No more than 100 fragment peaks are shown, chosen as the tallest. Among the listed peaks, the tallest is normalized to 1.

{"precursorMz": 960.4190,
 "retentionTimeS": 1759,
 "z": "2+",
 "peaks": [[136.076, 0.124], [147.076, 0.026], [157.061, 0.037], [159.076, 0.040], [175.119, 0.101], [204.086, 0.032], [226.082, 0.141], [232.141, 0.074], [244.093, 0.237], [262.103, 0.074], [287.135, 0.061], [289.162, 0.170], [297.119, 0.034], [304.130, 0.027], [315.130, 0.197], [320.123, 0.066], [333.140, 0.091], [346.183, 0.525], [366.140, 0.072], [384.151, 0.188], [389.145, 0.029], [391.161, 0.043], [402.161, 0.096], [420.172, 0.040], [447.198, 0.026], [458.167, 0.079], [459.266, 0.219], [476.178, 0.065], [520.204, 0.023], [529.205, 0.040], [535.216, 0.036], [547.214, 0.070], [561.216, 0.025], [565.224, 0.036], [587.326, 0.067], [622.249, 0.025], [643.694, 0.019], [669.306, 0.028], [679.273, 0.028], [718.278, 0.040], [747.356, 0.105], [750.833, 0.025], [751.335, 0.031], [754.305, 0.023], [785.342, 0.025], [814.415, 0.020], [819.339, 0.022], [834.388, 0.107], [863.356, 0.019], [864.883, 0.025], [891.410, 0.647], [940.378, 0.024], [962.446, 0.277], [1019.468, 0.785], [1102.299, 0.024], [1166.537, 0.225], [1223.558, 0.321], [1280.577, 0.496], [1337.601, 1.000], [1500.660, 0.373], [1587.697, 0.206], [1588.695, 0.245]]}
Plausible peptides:
#1 SSSASYGGGFGAGSC(+57.02)QLGGGR	0.99
Chemical formula: C77H118N26O30S
Monoisotopic mass: 1918.8228 Da
Precursor error: +0.3 ppm
Matched intensity: 85%
Bond coverage: 18 of 20
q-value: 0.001
Protein match: IF rod domain-containing protein (LOC102179515, A0A452FBC7)
Species: Capra hircus
Specificity: one end was not made by the enzyme
Order not fixed by the main ion series: none
Annotation: 136.076 Imm-Y; 147.076 a2; 157.061 b2-H2O; 159.076 internal SA; 175.119 y1; 232.141 y2; 244.093 b3-H2O; 262.103 b3; 289.162 y3; 315.130 b4-H2O; 333.140 b4; 346.183 y4; 402.161 b5-H2O; 420.172 b5; 459.266 y5; 565.224 b6-H2O; 587.326 y6; 622.249 b7-H2O; 669.306 y15^2; 679.273 b8-H2O; 747.356 y7; 750.833 y16^2; 751.335 y16^2 13C; 754.305 b9; 785.342 y17-H2O^2; 834.388 y8; 891.410 y9; 940.378 b11-H2O; 962.446 y10; 1019.468 y11; 1166.537 y12; 1223.558 y13; 1280.577 y14; 1337.601 y15; 1500.660 y16; 1587.697 y17; 1588.695 y17 13C

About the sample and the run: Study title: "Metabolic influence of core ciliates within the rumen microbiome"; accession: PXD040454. The sample under study is from Capra hircus. The sample: material: rumen fluid. Digestion was done with trypsin. Instrument = Q Exactive HF.